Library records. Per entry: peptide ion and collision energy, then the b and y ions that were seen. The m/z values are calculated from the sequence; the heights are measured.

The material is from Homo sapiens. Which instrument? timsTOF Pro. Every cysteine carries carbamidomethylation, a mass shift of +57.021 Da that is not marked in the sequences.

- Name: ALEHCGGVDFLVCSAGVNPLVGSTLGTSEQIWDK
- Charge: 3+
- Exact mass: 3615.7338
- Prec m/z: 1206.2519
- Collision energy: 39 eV
m/z (Th) | Abundance | assignment
262.140 | 13 | y2
448.219 | 24 | y3
451.230 | 13 | b4
543.737 | 21 | b10++
561.303 | 52 | y4
600.279 | 18 | b11++
611.261 | 21 | b5
649.814 | 53 | b12++
668.282 | 19 | b6
689.362 | 8 | y5
711.349 | 34 | y13++
725.304 | 3 | b7
729.829 | 42 | b13++
760.883 | 77 | y14++
773.345 | 15 | b14++
808.863 | 13 | b15++
818.404 | 12 | y6
824.372 | 21 | b8
837.374 | 52 | b16++
865.952 | 51 | y16++
886.908 | 86 | b17++
905.436 | 50 | y7
922.973 | 37 | y17++
939.399 | 32 | b9
943.930 | 100 | b18++
972.507 | 14 | y18++
992.456 | 33 | b19++
1001.018 | 37 | y19++
1006.484 | 35 | y8
1036.537 | 49 | y20++
1048.998 | 18 | b20++
1063.505 | 36 | y9
1080.053 | 22 | y21++
1086.467 | 16 | b10
1098.532 | 48 | b21++
1127.043 | 22 | b22++
1160.068 | 19 | y22++
1170.559 | 26 | b23++
1176.589 | 6 | y10
1199.551 | 18 | b11
1209.602 | 14 | y23++
1221.083 | 3 | b24++
1266.144 | 20 | y24++
1277.625 | 21 | b25++
1277.637 | 31 | y11
1298.620 | 13 | b12
1306.136 | 31 | b26++
1339.678 | 16 | y25++
1356.660 | 32 | b27++
1364.669 | 15 | y12
1400.176 | 10 | b28++
1421.691 | 18 | y13
1464.697 | 20 | b29++
1520.759 | 18 | y14
1616.720 | 17 | b15
1633.843 | 24 | y15

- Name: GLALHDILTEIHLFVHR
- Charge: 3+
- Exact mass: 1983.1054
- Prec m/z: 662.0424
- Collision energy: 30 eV
m/z (Th) | Abundance | assignment
312.178 | 56 | y2
404.732 | 72 | y6++
558.315 | 90 | y4
607.320 | 83 | b6
657.364 | 98 | b12++
671.399 | 58 | y5
746.917 | 100 | y12++
787.440 | 93 | b14++
815.447 | 62 | y13++
1151.632 | 7 | y9
1176.662 | 68 | b11
1492.827 | 32 | y12

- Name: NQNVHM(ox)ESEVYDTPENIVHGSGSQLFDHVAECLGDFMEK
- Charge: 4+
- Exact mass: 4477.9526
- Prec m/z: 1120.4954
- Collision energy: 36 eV
m/z (Th) | Abundance | assignment
357.152 | 100 | b3
456.220 | 81 | b4
775.834 | 45 | y13++
782.323 | 61 | b13++
952.392 | 52 | b16++
1008.934 | 57 | b17++
1085.483 | 15 | y19++
1126.997 | 92 | b19++
1128.470 | 25 | y9
1199.507 | 81 | y10
1563.638 | 58 | b13

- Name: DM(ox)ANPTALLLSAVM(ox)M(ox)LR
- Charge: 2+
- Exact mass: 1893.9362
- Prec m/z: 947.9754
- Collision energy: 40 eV
m/z (Th) | Abundance | assignment
448.150 | 98 | b4
646.250 | 41 | b6
681.342 | 100 | y5
717.287 | 77 | b7
752.379 | 11 | y6
839.411 | 32 | y7
943.455 | 66 | b9
952.495 | 81 | y8
1065.579 | 33 | y9
1178.664 | 50 | y10
1447.801 | 50 | y13

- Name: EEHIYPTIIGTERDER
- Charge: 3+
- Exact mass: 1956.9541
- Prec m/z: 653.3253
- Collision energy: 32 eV
m/z (Th) | Abundance | assignment
304.162 | 86 | y2
396.151 | 67 | b3
488.246 | 32 | y8++
492.245 | 80 | b8++
509.235 | 60 | b4
575.290 | 51 | y4
643.839 | 94 | y11++
672.299 | 54 | b5
704.332 | 46 | y5
725.370 | 100 | y12++
781.912 | 49 | y13++
827.907 | 6 | b14++
850.442 | 60 | y14++
862.401 | 52 | y7
870.399 | 39 | b7
983.483 | 41 | b8
1286.670 | 51 | y11

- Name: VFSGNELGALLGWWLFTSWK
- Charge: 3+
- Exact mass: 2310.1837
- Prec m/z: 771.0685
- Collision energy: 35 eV
m/z (Th) | Abundance | assignment
247.144 | 58 | b2
420.224 | 79 | y3
521.272 | 77 | y4
634.283 | 85 | b6
668.340 | 54 | y5
747.367 | 58 | b7
781.424 | 100 | y6
804.389 | 58 | b8
967.504 | 48 | y7
988.510 | 65 | b10
989.515 | 21 | y17++
1158.615 | 13 | b12
1323.688 | 74 | y10
1344.695 | 69 | b13

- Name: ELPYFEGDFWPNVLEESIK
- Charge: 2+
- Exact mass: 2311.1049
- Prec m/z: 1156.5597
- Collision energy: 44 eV
m/z (Th) | Abundance | assignment
476.271 | 52 | y4
605.314 | 59 | y5
650.318 | 55 | b5
718.398 | 48 | y6
779.361 | 51 | b6
1028.562 | 71 | y9
1098.478 | 56 | b9
1214.642 | 100 | y10
1284.557 | 90 | b10

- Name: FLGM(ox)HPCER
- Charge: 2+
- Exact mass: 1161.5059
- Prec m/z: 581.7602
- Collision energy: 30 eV
m/z (Th) | Abundance | assignment
318.181 | 48 | b3
561.245 | 40 | y4
602.276 | 57 | b5
699.328 | 100 | b6
902.361 | 74 | y7
988.402 | 44 | b8

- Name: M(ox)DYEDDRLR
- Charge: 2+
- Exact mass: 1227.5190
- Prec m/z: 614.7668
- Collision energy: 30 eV
m/z (Th) | Abundance | assignment
263.070 | 71 | b2
288.203 | 37 | y2
426.133 | 45 | b3
444.304 | 100 | y3
559.331 | 48 | y4
670.203 | 32 | b5
674.358 | 60 | y5
785.229 | 70 | b6
803.401 | 47 | y6
941.331 | 41 | b7
966.464 | 41 | y7
1054.415 | 31 | b8
1081.491 | 34 | y8

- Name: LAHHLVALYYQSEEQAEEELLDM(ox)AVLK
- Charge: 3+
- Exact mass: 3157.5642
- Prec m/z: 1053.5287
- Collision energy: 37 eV
m/z (Th) | Abundance | assignment
359.265 | 100 | y3
572.330 | 39 | b5
591.327 | 81 | b10++
692.365 | 51 | y6
742.436 | 62 | b7
805.449 | 17 | y7
918.533 | 22 | y8
927.463 | 81 | b16++
1018.583 | 22 | b9
1047.575 | 21 | y9
1121.027 | 75 | b19++
1176.618 | 21 | y10
1177.569 | 73 | b20++
1209.075 | 54 | y20++
1234.111 | 8 | b21++
1309.705 | 47 | b11
1376.698 | 16 | y12